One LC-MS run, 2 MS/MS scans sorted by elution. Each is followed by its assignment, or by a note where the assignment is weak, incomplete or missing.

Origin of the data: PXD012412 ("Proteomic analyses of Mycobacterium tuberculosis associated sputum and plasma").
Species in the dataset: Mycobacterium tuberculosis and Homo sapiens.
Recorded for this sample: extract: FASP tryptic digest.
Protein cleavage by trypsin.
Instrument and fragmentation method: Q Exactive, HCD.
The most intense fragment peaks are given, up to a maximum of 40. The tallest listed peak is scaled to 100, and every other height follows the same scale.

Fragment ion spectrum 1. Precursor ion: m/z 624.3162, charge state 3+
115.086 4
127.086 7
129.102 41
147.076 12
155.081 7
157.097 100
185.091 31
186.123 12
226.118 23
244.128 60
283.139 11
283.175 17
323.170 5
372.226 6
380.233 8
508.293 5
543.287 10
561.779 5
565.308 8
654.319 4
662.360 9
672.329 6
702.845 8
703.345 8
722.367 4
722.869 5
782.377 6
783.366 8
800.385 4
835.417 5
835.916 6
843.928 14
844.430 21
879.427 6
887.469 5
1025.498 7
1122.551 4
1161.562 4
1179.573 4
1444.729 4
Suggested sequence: unidentified

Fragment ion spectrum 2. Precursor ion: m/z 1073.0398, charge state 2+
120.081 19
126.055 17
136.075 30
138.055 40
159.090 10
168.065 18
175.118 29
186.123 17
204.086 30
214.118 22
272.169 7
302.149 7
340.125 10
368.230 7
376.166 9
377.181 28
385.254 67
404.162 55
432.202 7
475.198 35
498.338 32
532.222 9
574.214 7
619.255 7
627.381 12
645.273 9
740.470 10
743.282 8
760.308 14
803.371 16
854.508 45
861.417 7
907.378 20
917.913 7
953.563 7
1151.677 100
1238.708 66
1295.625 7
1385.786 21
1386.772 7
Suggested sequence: C[Pyro-carbamidomethyl]FLAGNNFSPTVNLELPLR
Confidence: moderate
Labelled peaks: y10 1151.677, y3 385.254, y11 1238.708, b3 404.162, y7 854.508, b4 475.198, y4 498.338, y1 175.118, int VN 214.118, y12 1385.786, b8 907.378, imm. F 120.081, int VN-CO 186.123, b7 760.308, y5 627.381, y6 740.470, b5 532.222, a3 376.166, b7-NH3 743.282, y3-NH3 368.230